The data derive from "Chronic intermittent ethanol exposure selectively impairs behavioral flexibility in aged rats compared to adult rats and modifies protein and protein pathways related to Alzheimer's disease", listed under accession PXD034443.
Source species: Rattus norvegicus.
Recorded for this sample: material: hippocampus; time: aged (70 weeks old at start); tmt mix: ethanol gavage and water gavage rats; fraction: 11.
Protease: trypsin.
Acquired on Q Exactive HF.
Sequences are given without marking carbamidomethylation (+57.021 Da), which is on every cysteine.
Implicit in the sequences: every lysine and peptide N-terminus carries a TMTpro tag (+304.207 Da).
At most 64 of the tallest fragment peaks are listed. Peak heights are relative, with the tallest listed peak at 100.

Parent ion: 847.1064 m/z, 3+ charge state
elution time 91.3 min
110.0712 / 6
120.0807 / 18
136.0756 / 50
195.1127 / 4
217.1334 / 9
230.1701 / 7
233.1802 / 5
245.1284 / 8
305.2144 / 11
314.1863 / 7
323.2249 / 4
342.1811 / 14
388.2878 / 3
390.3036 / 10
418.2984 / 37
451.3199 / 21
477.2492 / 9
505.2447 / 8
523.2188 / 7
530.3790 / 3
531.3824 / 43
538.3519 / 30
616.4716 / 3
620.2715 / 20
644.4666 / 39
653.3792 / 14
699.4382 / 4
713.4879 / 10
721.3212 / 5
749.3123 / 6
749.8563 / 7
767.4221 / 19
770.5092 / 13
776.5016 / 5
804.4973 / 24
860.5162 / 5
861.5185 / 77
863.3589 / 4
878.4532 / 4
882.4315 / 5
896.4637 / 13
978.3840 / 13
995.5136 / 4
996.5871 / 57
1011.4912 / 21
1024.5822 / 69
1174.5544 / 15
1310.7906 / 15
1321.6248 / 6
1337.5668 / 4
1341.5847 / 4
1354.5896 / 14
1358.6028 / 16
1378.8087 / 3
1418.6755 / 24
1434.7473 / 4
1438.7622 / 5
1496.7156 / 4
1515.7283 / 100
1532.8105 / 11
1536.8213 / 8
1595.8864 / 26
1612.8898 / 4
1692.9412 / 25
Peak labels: y1 = 451.3199; y2 = 538.3519; y3 = 653.3792; y4 = 767.4221; y5 = 896.4637; y6 = 1011.4912; y7 = 1174.5544; y8 = 1321.6248; y9 = 1418.6755; y10 = 1515.7283; b1 = 418.2984; b2 = 531.3824; b3 = 644.4666; b4 = 804.4973; b5 = 861.5185; b6 = 1024.5822; y5-H2O = 878.4532; y10-NH3 2+ = 749.8563; a1 = 390.3036; a3 = 616.4716; a4 = 776.5016; a6 = 996.5871; internal PP = 195.1127; internal PF-CO = 217.1334; internal PF = 245.1284; internal PPF = 342.1811; internal YPPF = 505.2447; internal PFYD = 523.2188; internal PPFYD = 620.2715; internal PPFYDE = 749.3123; Imm-F = 120.0807; Imm-Y = 136.0756; whole tag = 305.2144
Suggested sequence: ILLCGYPPFYDENDSK (0.99)
Modifications: only the fixed ones; Theoretical neutral mass: 2538.2962 Da; Mass error: +0.5 ppm; Share of listed intensity explained: 76%; Bonds covered: 15 of 15; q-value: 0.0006; Neutral mass: 2538.297 Da; Specificity: one end was not made by the enzyme; Stretches of unproven order: none